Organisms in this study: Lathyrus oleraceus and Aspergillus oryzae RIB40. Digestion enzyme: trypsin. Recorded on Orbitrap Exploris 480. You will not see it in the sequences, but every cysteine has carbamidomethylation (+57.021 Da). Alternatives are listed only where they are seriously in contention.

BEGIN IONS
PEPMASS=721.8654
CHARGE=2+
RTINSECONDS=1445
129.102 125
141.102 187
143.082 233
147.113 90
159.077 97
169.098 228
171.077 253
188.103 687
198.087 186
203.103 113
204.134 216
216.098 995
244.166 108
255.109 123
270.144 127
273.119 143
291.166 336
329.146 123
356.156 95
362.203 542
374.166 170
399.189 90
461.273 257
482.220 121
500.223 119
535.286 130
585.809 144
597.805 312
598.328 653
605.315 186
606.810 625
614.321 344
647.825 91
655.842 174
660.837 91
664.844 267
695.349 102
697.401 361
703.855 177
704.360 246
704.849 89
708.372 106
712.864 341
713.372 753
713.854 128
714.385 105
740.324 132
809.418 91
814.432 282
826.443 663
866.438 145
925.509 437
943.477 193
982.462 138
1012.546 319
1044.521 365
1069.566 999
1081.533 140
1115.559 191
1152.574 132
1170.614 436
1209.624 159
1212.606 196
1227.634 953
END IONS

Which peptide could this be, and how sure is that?
NTGTGSVEVHVASGK - high

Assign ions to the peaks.
147.113 → y1
204.134 → y2
291.166 → y3
362.203 → y4
461.273 → y5
598.328 → y6
697.401 → y7
826.443 → y8
925.509 → y9
1012.546 → y10
1069.566 → y11
535.286 → y11^2+
1170.614 → y12
585.809 → y12^2+
1227.634 → y13
614.321 → y13^2+
664.844 → y14^2+
216.098 → b2
273.119 → b3
374.166 → b4
982.462 → b10
1081.533 → b11
1152.574 → b12
129.102 → y1-H2O
809.418 → y8-NH3
1209.624 → y13-H2O
605.315 → y13-H2O^2+
655.842 → y14-H2O^2+
198.087 → b2-H2O
255.109 → b3-H2O
356.156 → b4-H2O
188.103 → a2
712.864 → prec-H2O^2+
159.077 → internal-TG